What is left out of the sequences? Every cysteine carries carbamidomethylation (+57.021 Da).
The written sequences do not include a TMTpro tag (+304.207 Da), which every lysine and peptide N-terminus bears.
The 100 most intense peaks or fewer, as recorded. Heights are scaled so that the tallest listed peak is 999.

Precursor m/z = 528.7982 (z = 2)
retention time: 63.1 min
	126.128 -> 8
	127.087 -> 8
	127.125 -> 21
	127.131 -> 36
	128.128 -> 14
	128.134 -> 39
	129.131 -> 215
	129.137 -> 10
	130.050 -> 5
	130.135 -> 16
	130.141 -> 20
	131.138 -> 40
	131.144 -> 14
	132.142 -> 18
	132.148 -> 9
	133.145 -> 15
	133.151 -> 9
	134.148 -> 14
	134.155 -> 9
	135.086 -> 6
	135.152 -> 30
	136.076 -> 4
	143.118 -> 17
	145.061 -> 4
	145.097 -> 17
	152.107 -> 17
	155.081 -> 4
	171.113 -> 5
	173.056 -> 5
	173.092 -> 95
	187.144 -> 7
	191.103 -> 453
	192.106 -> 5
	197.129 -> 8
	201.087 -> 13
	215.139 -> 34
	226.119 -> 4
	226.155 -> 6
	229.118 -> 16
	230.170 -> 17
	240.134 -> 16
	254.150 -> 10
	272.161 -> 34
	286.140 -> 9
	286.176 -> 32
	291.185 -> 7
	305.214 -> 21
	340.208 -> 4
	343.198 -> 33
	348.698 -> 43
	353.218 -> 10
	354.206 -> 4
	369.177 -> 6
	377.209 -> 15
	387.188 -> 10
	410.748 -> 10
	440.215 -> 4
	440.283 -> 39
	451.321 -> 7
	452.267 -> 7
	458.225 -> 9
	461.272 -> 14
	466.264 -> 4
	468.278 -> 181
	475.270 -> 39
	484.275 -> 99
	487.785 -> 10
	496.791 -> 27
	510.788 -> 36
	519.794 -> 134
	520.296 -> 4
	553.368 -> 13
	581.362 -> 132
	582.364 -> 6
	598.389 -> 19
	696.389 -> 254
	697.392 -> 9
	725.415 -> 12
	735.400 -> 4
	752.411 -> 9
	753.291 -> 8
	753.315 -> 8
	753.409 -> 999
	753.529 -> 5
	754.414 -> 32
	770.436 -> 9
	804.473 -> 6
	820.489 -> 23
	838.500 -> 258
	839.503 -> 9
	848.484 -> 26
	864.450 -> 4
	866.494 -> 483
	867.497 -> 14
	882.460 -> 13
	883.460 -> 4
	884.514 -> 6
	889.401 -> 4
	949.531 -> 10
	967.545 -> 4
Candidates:
1. YLDGLTA, 0.98
Modifications: only the fixed ones
Elemental formula: C42[13C]7H78N8[15N]2O15
Theoretical neutral mass: 1055.5824 Da
Precursor error: -0.5 ppm
Matched intensity: 87%
Cleavages seen: 6 of 6
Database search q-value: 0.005
Source protein: Keratin, type II cytoskeletal 2 epidermal (KRT2, P35908)
Location: 239-245
Taxon: Homo sapiens
Neutral mass: 1055.582 Da
Peptide ends: one end was not made by the enzyme
Assigned peaks: tag reporter at 126.13; tag reporter at 127.13; tag reporter at 127.13; tag reporter at 128.13; tag reporter at 128.13; tag reporter at 129.13; tag reporter at 129.14; tag reporter at 130.14; tag reporter at 130.14; tag reporter at 131.14; tag reporter at 131.14; tag reporter at 132.14; tag reporter at 132.15; tag reporter at 133.15; tag reporter at 133.15; tag reporter at 134.15; tag reporter at 134.16; tag reporter at 135.15; Imm-Y at 136.08; internal GL-CO at 143.12; internal DG-CO at 145.06; internal GL at 171.11; internal DG at 173.06; y2-H2O+ at 173.09; internal LT-CO at 187.14; y2+ at 191.10; y2+ iso1 at 192.11; internal LT-H2O at 197.13; internal LT at 215.14; internal LD at 229.12; internal GLT-H2O at 254.15; internal GLT at 272.16; internal LDG at 286.14; y3-H2O+ at 286.18; whole tag at 305.21; y4-H2O+ at 343.20; internal DGLT at 387.19; a1+ at 440.28; y5-H2O+ at 458.23; b1+ at 468.28; precursor-H2O++ at 519.79; precursor-H2O++ iso1 at 520.30; a2+ at 553.37; b2+ at 581.36; b2+ iso1 at 582.36; b3+ at 696.39; b3+ iso1 at 697.39; a4+ at 725.42; b4-H2O+ at 735.40; b4+ at 753.41; b4+ iso1 at 754.41; a5+ at 838.50; a5+ iso1 at 839.50; b5-H2O+ at 848.48; b5+ at 866.49; b5+ iso1 at 867.50; b6-H2O+ at 949.53; b6+ at 967.55

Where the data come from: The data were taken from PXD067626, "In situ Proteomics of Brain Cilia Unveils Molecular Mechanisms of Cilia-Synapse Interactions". The biological source of the sample is Mus musculus. Proteolytic enzyme: trypsin. The experiment used HCD for fragmentation.